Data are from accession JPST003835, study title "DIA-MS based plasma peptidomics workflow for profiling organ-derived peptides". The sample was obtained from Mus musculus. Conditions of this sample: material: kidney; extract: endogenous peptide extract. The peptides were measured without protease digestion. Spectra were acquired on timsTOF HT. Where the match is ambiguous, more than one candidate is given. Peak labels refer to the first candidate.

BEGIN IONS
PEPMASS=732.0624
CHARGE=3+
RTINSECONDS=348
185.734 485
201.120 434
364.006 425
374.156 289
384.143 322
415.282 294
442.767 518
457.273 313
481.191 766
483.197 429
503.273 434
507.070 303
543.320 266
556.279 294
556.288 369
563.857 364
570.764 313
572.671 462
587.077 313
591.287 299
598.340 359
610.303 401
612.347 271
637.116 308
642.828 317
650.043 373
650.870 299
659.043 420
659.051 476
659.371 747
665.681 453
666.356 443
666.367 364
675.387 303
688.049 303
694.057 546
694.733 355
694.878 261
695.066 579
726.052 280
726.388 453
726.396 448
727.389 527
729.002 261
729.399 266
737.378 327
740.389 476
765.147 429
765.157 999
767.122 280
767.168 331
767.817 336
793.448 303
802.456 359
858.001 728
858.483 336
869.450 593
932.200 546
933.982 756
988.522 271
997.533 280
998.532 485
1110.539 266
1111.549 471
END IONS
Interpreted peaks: 201.120 is b2 | 384.143 is y3 | 481.191 is y4 | 591.287 is y5-H2O | 726.052 is precursor-H2O(3+) | 726.388 is precursor-NH3(3+) | 729.399 is b13(2+) | 737.378 is y6 | 740.389 is y13(2+) | 793.448 is b14(2+) | 988.522 is y17-H2O(2+) | 997.533 is y17(2+) | 1110.539 is y10
Peptide call: SIKEKEIQKSQSAKKPYSD (90%)
Modified residues: none
Calculated mass: 2193.1641 Da
Mass error: +0.6 ppm
Explained intensity: 18%
Cleavages seen: 7 of 18
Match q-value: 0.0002
Precursor neutral mass: 2193.165 Da
Residues whose order the peaks leave open: S1-I2, K3-E6, I7-K9, S10-A13, Y17-D19